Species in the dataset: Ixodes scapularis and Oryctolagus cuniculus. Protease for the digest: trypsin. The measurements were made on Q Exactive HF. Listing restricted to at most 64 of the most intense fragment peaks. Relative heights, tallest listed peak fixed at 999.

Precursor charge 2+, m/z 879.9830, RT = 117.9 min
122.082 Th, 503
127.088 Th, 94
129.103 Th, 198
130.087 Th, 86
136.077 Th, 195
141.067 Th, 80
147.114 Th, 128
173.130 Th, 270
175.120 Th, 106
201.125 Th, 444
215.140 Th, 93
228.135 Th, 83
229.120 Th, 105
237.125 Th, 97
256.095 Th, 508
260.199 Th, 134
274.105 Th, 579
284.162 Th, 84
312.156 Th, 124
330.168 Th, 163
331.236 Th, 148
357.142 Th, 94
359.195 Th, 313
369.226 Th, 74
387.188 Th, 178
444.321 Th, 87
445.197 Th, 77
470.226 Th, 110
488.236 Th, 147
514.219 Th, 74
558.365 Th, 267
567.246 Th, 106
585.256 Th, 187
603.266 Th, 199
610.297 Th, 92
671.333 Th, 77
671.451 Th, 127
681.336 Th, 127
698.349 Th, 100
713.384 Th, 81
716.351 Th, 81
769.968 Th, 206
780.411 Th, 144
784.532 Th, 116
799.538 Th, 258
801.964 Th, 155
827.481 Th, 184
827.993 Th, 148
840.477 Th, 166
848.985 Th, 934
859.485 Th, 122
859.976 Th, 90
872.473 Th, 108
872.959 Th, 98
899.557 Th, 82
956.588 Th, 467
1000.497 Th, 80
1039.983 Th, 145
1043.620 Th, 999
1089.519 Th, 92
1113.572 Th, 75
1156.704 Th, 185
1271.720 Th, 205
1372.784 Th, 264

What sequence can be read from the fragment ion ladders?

The precursor sits at m/z 879.9830 with charge 2+, so the neutral mass is 1757.951 Da.

The y series is read from the C-terminus and starts from water plus a proton (19.018):
y1 147.114: +128.096 = K
y2 260.199: +113.085 = L/I
y3 331.236: +71.037 = A
y4 444.321: +113.085 = L/I
y5 558.365: +114.044 = N
y6 671.451: +113.086 = L/I
y7 784.532: +113.081 = L/I
y8 899.557: +115.025 = D
y9 956.588: +57.031 = G
y10 1043.620: +87.032 = S
y11 1156.704: +113.084 = L/I
y12 1271.720: +115.016 = D
y13 1372.784: +101.064 = T
MH+ exceeds the last y ion by 386.17, corresponding to residues not identified by this step

Take a proton (1.007) as the start and read the b series from the N-terminus:
b 274.105: +273.098 = a gap that could be C(+57.02) + L/I, or S + W
b 387.188: +113.083 = L/I
b 488.236: +101.048 = T
b 603.266: +115.030 = D
b 716.351: +113.085 = L/I

Sequence with mass gaps: [273.098]LTDLSGDLLNLALK. L stands for leucine or isoleucine, which have the same mass.

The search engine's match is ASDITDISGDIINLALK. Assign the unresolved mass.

The gap of 273.098 is ASD, calculated 273.096.
Whole peptide: calculated 1757.941 Da, measured 1757.951.

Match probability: 0.99
Annotation: 129.103: y_1-H2O+, 130.087: y_1-NH3+, 141.067: b_2-H2O+, 147.114: y_1+, 173.130: internal-IS-CO, 201.125: internal-IS, 215.140: internal-IT, 228.135: internal-IN, 229.120: internal-DI, 256.095: b_3-H2O+, 260.199: y_2+, 274.105: b_3+, 312.156: internal-DIT-H2O, 330.168: internal-DIT, 331.236: y_3+, 359.195: a_4+, 387.188: b_4+, 444.321: y_4+, 445.197: internal-DITD, 470.226: b_5-H2O+, 488.236: b_5+, 558.365: y_5+, 585.256: b_6-H2O+, 603.266: b_6+, 671.451: y_6+, 698.349: b_7-H2O+, 716.351: b_7+, 784.532: y_7+, 899.557: y_8+, 956.588: y_9+, 1043.620: y_10+, 1156.704: y_11+, 1271.720: y_12+, 1372.784: y_13+